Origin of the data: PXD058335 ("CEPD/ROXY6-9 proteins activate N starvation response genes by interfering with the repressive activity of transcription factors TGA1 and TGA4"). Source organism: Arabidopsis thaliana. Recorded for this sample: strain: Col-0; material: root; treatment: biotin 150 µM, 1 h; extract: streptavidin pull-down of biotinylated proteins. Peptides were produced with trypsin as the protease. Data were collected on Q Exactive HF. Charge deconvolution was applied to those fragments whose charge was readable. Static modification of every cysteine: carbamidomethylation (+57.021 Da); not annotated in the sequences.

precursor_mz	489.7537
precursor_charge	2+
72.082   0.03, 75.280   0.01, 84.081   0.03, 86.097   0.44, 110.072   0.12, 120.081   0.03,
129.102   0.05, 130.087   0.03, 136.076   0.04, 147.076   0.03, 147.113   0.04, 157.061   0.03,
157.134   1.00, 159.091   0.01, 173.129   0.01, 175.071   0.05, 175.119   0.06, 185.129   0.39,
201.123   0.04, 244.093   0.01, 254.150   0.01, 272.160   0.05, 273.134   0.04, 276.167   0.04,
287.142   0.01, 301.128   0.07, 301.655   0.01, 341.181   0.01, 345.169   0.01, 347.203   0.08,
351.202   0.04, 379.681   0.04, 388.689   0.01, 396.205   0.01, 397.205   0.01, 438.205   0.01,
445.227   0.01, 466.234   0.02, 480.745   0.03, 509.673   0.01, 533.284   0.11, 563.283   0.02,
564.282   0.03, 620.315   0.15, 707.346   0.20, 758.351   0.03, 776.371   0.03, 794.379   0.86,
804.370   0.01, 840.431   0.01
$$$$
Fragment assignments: 86.097 (L/I immonium) | 147.076 (int SS-CO) | 157.061 (int SS-H2O) | 157.134 (a2) | 159.091 (W immonium) | 173.129 (int LS-CO) | 175.071 (int SS) | 175.119 (y1) | 185.129 (b2) | 201.123 (int LS) | 254.150 (b3-H2O) | 272.160 (b3) | 276.167 (y2) | 301.655 (y5-H2O++) | 341.181 (b4-H2O) | 345.169 (y6-H2O++) | 347.203 (y3) | 388.689 (y7-H2O++) | 445.227 (y8-H2O++) | 480.745 (prec-H2O++) | 533.284 (y4) | 620.315 (y5) | 707.346 (y6) | 776.371 (y7-H2O) | 794.379 (y7)
Top hit: ALSSSWATR (prob. 0.99)
PTMs: none
Chemical formula: C42H67N13O14
Calculated monoisotopic mass: 977.4930 Da
Cleavages seen: 7 of 8
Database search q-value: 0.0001
Neutral mass: 977.493 Da
Order not fixed by the main ion series: A1-L2